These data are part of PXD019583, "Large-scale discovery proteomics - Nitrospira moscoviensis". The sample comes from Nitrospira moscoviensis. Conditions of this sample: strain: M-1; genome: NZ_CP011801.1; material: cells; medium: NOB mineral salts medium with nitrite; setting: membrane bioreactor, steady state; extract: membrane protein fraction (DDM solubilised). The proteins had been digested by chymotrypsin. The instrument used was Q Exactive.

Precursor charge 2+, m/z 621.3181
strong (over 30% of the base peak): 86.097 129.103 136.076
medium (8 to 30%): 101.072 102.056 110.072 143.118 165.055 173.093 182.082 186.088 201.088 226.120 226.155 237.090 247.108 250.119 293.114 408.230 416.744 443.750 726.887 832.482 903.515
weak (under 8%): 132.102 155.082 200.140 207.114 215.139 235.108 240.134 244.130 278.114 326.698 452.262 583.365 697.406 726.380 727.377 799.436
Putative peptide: RGGKLANYAEY
ID confidence: 0.70
Competing matches: none
Observed mass: 1240.622 Da
Explained peaks:
86.097  L/I immonium
102.056  E immonium
136.076  Y immonium
182.082  y1
293.114  y2-18
583.365  b6
697.406  b7